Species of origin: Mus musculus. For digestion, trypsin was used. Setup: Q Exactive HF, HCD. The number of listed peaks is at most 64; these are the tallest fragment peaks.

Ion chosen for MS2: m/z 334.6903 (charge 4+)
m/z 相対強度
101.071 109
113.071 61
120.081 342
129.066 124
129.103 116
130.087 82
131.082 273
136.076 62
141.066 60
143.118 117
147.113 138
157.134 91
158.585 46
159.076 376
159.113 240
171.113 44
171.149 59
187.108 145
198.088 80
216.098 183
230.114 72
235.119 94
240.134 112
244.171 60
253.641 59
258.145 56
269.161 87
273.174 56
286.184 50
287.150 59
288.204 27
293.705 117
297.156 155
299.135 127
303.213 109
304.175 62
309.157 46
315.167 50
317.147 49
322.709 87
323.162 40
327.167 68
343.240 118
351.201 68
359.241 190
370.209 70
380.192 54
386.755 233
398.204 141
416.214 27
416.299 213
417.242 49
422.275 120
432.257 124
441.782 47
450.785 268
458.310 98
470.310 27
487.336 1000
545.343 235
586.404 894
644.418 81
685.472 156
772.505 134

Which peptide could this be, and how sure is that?
FRETSAVLERK - 0.99

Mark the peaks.
120.081 (imm F) | 129.103 (y(1)-H2O) | 130.087 (y(1)-NH3) | 147.113 (y(1)) | 273.174 (y(4)^2) | 286.184 (y(2)-NH3) | 287.150 (b(2)-NH3) | 303.213 (y(2)) | 304.175 (b(2)) | 322.709 (y(5)^2) | 432.257 (y(3)) | 545.343 (y(4)) | 644.418 (y(5))
Likely co-fragmented peptide: TGASVVAIRK [z=3] - 159.076 (b(2)) | 230.114 (b(3)) | 317.147 (b(4)) | 416.214 (b(5)) | 416.299 (y(3)) | 487.336 (y(4)) | 586.404 (y(5)) | 685.472 (y(6)) | 772.505 (y(7))